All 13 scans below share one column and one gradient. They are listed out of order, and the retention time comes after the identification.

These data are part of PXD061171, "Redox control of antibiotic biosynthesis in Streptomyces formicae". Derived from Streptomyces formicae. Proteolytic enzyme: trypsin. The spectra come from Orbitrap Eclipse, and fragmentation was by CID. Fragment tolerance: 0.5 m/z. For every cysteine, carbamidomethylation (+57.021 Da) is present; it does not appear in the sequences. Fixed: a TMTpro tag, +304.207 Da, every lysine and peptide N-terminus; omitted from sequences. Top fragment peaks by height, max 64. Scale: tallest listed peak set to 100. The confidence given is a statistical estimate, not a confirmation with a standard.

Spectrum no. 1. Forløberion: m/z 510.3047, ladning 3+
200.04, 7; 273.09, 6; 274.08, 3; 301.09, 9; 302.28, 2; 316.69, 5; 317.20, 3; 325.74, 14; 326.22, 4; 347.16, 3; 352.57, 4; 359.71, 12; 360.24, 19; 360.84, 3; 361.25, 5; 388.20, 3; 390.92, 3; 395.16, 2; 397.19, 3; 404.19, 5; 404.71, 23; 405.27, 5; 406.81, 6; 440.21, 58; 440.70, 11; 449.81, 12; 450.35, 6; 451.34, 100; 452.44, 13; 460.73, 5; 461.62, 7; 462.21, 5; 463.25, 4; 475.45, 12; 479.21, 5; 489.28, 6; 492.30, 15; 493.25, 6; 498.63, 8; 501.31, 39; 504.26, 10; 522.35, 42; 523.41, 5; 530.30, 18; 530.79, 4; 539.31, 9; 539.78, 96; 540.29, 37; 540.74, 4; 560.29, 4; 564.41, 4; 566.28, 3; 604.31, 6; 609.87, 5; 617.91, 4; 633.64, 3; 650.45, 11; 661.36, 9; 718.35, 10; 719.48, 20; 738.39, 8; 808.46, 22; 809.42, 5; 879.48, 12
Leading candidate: EGIGFAQAK (high, 99%)
Assignments: 451.34 = y(1), 522.35 = y(2), 650.45 = y(3), 325.74 = y(3)(2+), 604.31 = b(3), 661.36 = b(4), 808.46 = b(5), 404.71 = b(5)(2+), 879.48 = b(6), 440.21 = b(6)(2+), 539.78 = b(8)(2+), 452.44 = y(1)+i, 523.41 = y(2)+i, 809.42 = b(5)+i
RT: 63.7 min

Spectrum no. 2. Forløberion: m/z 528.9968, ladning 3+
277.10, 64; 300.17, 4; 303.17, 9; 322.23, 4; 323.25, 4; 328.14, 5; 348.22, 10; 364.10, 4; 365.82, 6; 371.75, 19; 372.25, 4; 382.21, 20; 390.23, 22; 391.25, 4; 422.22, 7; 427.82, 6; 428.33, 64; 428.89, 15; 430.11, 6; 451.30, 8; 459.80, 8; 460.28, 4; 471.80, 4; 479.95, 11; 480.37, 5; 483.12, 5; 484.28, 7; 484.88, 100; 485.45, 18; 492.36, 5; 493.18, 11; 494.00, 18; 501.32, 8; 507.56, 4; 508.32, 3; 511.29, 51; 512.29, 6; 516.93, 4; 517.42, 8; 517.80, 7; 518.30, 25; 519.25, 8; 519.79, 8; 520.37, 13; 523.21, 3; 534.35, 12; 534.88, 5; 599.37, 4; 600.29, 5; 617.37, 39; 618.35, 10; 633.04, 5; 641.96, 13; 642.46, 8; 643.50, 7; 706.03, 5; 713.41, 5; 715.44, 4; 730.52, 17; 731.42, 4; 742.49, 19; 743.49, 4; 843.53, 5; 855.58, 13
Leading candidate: GLPAVLIVQSQR (high, 99%)
Assignments: 303.17 = y(2), 390.23 = y(3), 518.30 = y(4), 617.37 = y(5), 730.52 = y(6), 365.82 = y(6)(2+), 843.53 = y(7), 471.80 = y(8)(2+), 742.49 = b(5), 371.75 = b(5)(2+), 855.58 = b(6), 428.33 = b(6)(2+), 484.88 = b(7)(2+), 534.35 = b(8)(2+), 641.96 = b(10)(2+), 372.25 = y(3)-18, 599.37 = y(5)-18, 600.29 = y(5)-17, 391.25 = y(3)+i, 519.25 = y(4)+i, 618.35 = y(5)+i, 731.42 = y(6)+i, 743.49 = b(5)+i
RT: 83.2 min

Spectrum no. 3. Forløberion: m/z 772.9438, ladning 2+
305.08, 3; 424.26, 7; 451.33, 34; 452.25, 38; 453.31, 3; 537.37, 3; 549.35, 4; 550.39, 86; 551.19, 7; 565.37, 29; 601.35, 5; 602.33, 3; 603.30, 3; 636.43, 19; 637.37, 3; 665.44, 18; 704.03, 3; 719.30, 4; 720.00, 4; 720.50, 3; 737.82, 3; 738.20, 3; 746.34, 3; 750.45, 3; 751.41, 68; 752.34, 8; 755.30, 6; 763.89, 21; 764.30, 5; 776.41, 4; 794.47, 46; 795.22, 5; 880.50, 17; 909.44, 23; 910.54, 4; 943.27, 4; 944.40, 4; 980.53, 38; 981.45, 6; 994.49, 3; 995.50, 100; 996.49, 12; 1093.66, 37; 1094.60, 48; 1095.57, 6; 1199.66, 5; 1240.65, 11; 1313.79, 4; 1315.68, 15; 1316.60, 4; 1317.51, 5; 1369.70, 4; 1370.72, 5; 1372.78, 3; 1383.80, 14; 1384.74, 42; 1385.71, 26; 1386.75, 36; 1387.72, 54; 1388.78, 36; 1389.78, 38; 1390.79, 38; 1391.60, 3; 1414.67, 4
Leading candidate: FIADEDVK (high, 99%)
Assignments: 451.33 = y(1), 550.39 = y(2), 665.44 = y(3), 794.47 = y(4), 909.44 = y(5), 980.53 = y(6), 1093.66 = y(7), 452.25 = b(1), 565.37 = b(2), 636.43 = b(3), 751.41 = b(4), 880.50 = b(5), 995.50 = b(6), 1094.60 = b(7), 776.41 = y(4)-18, 424.26 = a(1), 537.37 = a(2), 763.89 = p-18(2+), 453.31 = b(1)+i, 551.19 = y(2)+i, 637.37 = b(3)+i, 752.34 = b(4)+i, 910.54 = y(5)+i, 981.45 = y(6)+i, 996.49 = b(6)+i, 1095.57 = b(7)+i
RT: 69.0 min

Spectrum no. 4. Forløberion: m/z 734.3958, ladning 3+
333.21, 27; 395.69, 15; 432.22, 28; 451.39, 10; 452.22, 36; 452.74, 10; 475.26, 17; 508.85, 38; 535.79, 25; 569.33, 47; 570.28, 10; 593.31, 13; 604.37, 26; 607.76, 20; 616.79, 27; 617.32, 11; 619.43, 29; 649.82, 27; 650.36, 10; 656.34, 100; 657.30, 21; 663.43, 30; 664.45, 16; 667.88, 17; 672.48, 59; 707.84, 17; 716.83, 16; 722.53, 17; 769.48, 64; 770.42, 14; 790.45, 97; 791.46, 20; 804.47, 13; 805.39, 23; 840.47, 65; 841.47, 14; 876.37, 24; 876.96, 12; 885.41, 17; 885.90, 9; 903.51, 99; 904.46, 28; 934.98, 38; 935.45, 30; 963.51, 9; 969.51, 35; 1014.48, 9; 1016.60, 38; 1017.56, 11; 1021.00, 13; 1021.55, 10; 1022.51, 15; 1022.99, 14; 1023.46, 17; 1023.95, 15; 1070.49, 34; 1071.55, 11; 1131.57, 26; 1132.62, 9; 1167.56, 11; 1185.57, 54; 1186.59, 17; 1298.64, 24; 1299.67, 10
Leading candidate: AVEEGILDTEALSHVGTR (high, 99%)
Assignments: 333.21 = y(3), 432.22 = y(4), 569.33 = y(5), 656.34 = y(6), 769.48 = y(7), 840.47 = y(8), 969.51 = y(9), 1070.49 = y(10), 535.79 = y(10)(2+), 1185.57 = y(11), 593.31 = y(11)(2+), 1298.64 = y(12), 649.82 = y(12)(2+), 475.26 = b(2), 604.37 = b(3), 790.45 = b(5), 903.51 = b(6), 452.22 = b(6)(2+), 1016.60 = b(7), 508.85 = b(7)(2+), 1131.57 = b(8), 616.79 = b(9)(2+), 716.83 = b(11)(2+), 934.98 = b(15)(2+), 963.51 = b(16)(2+), 1167.56 = y(11)-18, 672.48 = b(10)-18(2+), 707.84 = b(11)-18(2+), 885.41 = b(14)(2+) or b(6)-18, 570.28 = y(5)+i, 657.30 = y(6)+i, 770.42 = y(7)+i, 791.46 = b(5)+i, 841.47 = y(8)+i, 904.46 = b(6)+i, 1017.56 = b(7)+i, 1071.55 = y(10)+i, 1132.62 = b(8)+i, 1186.59 = y(11)+i, 1299.67 = y(12)+i
RT: 79.6 min

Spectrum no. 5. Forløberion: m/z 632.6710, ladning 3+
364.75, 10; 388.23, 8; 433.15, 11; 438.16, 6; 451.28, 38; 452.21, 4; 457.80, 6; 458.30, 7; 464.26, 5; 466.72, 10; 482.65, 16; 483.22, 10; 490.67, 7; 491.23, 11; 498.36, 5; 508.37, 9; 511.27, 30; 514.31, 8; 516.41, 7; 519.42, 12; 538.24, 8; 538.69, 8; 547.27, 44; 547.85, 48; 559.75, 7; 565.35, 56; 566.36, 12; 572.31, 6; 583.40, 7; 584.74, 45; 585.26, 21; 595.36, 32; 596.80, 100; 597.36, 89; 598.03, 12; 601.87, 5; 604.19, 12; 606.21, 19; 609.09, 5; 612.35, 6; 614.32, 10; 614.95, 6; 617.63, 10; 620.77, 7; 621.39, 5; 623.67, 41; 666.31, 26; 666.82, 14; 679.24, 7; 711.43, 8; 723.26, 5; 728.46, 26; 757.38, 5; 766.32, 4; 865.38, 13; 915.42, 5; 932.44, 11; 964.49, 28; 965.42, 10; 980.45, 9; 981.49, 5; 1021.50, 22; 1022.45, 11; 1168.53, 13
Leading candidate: MNEWVGFYNK (high, 99%)
Assignments: 451.28 = y(1), 565.35 = y(2), 728.46 = y(3), 364.75 = y(3)(2+), 932.44 = y(5), 466.72 = y(5)(2+), 516.41 = y(6)(2+), 679.24 = b(3), 865.38 = b(4), 964.49 = b(5), 482.65 = b(5)(2+), 1021.50 = b(6), 511.27 = b(6)(2+), 1168.53 = b(7), 584.74 = b(7)(2+), 666.31 = b(8)(2+), 723.26 = b(9)(2+), 547.27 = y(2)-18, 711.43 = y(3)-17, 452.21 = y(1)+i, 566.36 = y(2)+i, 965.42 = b(5)+i, 1022.45 = b(6)+i
RT: 84.4 min

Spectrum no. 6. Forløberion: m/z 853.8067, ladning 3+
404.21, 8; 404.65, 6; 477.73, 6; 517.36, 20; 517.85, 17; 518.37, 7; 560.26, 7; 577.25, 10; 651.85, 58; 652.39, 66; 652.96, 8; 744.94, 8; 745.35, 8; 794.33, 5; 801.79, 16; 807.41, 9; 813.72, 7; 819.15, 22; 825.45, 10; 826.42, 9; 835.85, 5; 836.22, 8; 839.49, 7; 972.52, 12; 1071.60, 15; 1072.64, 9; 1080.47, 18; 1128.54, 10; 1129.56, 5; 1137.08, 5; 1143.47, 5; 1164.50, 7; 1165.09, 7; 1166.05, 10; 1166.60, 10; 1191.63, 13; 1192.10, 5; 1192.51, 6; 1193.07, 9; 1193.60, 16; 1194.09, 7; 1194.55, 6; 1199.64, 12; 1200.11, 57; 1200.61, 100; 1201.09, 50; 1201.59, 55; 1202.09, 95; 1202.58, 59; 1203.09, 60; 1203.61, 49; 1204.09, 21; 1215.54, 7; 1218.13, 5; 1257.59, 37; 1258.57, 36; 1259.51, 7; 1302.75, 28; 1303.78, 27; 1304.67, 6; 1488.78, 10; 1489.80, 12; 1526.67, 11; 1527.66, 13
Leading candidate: GSQFTFVGEPGDKAELLR (high, 99%)
Assignments: 517.36 = y(6)(2+), 1302.75 = y(9), 651.85 = y(9)(2+), 1488.78 = y(11), 744.94 = y(11)(2+), 794.33 = y(12)(2+), 577.25 = b(3), 825.45 = b(5), 972.52 = b(6), 1071.60 = b(7), 1128.54 = b(8), 1257.59 = b(9), 1526.67 = b(12), 1080.47 = b(15)(2+), 1193.60 = b(17)(2+), 560.26 = b(3)-17, 807.41 = b(5)-18, 1072.64 = b(7)+i, 1129.56 = b(8)+i, 1258.57 = b(9)+i, 1303.78 = y(9)+i
RT: 78.4 min

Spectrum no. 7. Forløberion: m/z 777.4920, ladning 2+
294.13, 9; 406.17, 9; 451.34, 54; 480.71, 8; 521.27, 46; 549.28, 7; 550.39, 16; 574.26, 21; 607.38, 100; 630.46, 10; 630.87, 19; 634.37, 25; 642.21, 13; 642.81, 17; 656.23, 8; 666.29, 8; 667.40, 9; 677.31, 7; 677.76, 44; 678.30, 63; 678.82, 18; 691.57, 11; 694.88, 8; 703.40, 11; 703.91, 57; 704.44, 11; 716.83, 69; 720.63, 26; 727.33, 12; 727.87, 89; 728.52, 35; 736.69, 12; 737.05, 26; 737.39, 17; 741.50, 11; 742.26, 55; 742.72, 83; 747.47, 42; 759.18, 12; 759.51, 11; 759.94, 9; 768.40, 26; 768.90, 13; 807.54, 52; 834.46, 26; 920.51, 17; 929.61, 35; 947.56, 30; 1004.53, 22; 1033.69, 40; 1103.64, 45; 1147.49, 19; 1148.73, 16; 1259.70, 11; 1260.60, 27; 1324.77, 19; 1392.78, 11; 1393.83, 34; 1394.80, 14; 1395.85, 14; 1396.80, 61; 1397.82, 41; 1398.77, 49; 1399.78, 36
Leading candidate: TDLLSIGVK (high, 99%)
Assignments: 451.34 = y(1), 550.39 = y(2), 607.38 = y(3), 807.54 = y(5), 920.51 = y(6), 1033.69 = y(7), 1148.73 = y(8), 406.17 = b(1), 521.27 = b(2), 634.37 = b(3), 747.47 = b(4), 834.46 = b(5), 947.56 = b(6), 1004.53 = b(7), 1103.64 = b(8), 768.40 = p-18(2+)
RT: 82.0 min

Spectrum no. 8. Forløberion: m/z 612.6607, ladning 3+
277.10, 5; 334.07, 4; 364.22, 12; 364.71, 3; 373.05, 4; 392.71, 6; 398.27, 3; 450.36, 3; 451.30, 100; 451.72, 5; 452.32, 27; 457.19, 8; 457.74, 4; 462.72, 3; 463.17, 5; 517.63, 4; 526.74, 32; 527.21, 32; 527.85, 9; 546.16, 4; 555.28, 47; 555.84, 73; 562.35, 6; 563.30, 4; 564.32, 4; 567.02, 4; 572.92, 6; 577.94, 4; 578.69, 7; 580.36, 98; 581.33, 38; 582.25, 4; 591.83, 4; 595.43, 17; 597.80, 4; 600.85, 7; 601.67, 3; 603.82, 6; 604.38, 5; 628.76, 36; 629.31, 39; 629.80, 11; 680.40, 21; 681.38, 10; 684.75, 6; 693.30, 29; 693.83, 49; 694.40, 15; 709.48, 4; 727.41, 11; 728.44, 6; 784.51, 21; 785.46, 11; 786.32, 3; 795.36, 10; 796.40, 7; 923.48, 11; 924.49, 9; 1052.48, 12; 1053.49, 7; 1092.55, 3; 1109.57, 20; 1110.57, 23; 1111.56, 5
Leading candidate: DFIDQEGFEK (high, 99%)
Assignments: 451.30 = y(1), 580.36 = y(2), 727.41 = y(3), 364.22 = y(3)(2+), 784.51 = y(4), 392.71 = y(4)(2+), 457.19 = y(5)(2+), 680.40 = b(3), 795.36 = b(4), 923.48 = b(5), 1052.48 = b(6), 527.21 = b(6)(2+), 1109.57 = b(7), 555.28 = b(7)(2+), 629.31 = b(8)(2+), 693.30 = b(9)(2+), 562.35 = y(2)-18, 1092.55 = b(7)-17, 581.33 = y(2)+i, 681.38 = b(3)+i, 728.44 = y(3)+i, 785.46 = y(4)+i, 1053.49 = b(6)+i
RT: 74.7 min

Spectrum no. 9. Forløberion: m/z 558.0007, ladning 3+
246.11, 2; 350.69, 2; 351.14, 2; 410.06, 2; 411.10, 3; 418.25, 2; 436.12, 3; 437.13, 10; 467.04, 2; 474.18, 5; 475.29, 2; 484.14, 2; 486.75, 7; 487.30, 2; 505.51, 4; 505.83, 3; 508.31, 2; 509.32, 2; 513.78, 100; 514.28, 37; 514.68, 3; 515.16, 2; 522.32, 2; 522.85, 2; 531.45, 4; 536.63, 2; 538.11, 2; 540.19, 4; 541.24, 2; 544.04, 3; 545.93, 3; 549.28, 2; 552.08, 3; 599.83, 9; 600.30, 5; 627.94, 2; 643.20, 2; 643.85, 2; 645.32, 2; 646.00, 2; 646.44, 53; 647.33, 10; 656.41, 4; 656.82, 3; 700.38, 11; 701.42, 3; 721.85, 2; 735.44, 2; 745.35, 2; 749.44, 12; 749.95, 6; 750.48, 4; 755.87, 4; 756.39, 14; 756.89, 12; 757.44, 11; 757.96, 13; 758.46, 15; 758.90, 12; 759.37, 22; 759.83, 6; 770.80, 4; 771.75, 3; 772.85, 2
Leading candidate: LIDVARPELWR (high, 99%)
Assignments: 474.18 = y(3), 700.38 = y(5), 350.69 = y(5)(2+), 513.78 = y(8)(2+), 531.45 = b(2), 646.44 = b(3), 745.35 = b(4), 599.83 = b(8)(2+), 656.41 = b(9)(2+), 749.44 = b(10)(2+), 475.29 = y(3)+i, 647.33 = b(3)+i, 701.42 = y(5)+i
RT: 81.6 min

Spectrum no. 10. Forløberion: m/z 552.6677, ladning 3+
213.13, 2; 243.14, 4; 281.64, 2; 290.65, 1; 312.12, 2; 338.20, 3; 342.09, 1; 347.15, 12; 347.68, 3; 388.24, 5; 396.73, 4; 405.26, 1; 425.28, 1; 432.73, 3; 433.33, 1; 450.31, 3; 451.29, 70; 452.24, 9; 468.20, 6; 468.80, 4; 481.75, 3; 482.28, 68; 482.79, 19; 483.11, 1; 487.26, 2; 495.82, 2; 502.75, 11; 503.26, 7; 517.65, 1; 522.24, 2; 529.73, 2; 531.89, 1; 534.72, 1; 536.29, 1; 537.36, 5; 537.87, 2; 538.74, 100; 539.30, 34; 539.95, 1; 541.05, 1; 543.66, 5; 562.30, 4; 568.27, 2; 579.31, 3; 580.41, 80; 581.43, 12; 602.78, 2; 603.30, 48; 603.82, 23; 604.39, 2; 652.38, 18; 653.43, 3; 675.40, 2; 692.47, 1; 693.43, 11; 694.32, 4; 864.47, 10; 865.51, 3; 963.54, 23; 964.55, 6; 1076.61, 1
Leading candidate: LYAPDVLEK (high, 99%)
Assignments: 451.29 = y(1), 580.41 = y(2), 693.43 = y(3), 347.15 = y(3)(2+), 396.73 = y(4)(2+), 502.75 = y(6)(2+), 652.38 = b(3), 864.47 = b(5), 432.73 = b(5)(2+), 963.54 = b(6), 482.28 = b(6)(2+), 1076.61 = b(7), 539.30 = b(7)(2+), 603.30 = b(8)(2+), 562.30 = y(2)-18, 452.24 = y(1)+i, 653.43 = b(3)+i, 694.32 = y(3)+i, 865.51 = b(5)+i, 964.55 = b(6)+i
RT: 80.0 min

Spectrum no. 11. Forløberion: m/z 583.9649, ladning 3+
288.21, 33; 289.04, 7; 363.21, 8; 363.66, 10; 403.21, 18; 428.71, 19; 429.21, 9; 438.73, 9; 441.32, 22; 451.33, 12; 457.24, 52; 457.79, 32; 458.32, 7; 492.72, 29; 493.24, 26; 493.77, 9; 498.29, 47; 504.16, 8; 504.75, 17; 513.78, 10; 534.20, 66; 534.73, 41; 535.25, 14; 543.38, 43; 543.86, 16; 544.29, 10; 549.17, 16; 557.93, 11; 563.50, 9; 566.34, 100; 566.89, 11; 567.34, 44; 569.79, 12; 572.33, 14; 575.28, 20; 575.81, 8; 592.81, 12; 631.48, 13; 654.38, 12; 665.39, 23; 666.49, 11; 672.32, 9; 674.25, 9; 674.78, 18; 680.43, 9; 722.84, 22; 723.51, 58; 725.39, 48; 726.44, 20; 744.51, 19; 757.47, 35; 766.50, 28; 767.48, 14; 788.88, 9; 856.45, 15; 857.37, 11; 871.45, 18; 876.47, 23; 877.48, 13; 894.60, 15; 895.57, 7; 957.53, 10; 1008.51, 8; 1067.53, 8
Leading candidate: DAYAMGATVYDLR (high, 99%)
Assignments: 288.21 = y(2), 403.21 = y(3), 566.34 = y(4), 665.39 = y(5), 766.50 = y(6), 894.60 = y(8), 654.38 = b(3), 725.39 = b(4), 363.21 = b(4)(2+), 856.45 = b(5), 457.24 = b(6)(2+), 492.72 = b(7)(2+), 543.38 = b(8)(2+), 592.81 = b(9)(2+), 674.25 = b(10)(2+), 788.88 = b(12)(2+), 1008.51 = y(9)-17, 504.16 = y(9)-18(2+), 1067.53 = b(8)-18, 534.20 = b(8)-18(2+), 722.84 = b(11)-18(2+), 666.49 = y(5)+i, 726.44 = b(4)+i, 767.48 = y(6)+i, 857.37 = b(5)+i, 895.57 = y(8)+i
RT: 75.0 min

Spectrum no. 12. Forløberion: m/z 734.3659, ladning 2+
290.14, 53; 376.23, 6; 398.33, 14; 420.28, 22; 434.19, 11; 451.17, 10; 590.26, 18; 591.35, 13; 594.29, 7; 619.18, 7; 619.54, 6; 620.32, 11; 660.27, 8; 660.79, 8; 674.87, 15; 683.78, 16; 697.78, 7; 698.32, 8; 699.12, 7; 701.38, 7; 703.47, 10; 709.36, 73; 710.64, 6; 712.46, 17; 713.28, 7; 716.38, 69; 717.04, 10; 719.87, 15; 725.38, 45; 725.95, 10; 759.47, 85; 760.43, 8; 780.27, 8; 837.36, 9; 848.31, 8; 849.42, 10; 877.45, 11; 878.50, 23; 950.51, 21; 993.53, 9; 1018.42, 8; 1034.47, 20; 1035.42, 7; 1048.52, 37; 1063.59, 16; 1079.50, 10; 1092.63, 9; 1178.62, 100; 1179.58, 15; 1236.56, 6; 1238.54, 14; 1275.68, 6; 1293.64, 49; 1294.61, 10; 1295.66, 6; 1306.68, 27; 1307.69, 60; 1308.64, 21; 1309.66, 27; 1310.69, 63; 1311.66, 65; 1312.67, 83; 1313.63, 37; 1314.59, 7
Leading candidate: DSSDAGLIDDR (high, 99%)
Assignments: 290.14 = y(2), 759.47 = y(7), 1048.52 = y(10), 420.28 = b(1), 594.29 = b(3), 709.36 = b(4), 780.27 = b(5), 837.36 = b(6), 950.51 = b(7), 1063.59 = b(8), 1178.62 = b(9), 1293.64 = b(10), 1275.68 = b(10)-18, 725.38 = p-18(2+), 760.43 = y(7)+i, 1179.58 = b(9)+i, 1294.61 = b(10)+i
RT: 51.1 min

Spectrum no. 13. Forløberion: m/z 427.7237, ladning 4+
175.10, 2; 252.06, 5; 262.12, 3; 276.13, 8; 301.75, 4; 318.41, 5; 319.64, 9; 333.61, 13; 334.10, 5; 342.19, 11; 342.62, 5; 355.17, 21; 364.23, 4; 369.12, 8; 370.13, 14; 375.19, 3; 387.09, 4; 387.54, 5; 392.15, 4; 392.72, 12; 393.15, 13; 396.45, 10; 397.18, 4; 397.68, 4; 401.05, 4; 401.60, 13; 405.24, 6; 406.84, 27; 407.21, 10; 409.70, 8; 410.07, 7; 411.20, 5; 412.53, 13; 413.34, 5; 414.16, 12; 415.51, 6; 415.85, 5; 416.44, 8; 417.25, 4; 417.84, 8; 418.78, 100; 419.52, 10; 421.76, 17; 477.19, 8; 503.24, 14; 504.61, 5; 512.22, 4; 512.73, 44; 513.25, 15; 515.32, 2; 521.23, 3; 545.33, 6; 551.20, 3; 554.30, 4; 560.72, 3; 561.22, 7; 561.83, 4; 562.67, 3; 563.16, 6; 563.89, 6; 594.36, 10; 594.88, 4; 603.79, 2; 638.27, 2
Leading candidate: RHEPEAYGTTSR (high, 98%)
Assignments: 175.10 = y(1), 262.12 = y(2), 521.23 = y(5), 512.73 = b(6)(2+), 594.36 = b(7)(2+), 503.24 = y(5)-18
RT: 26.8 min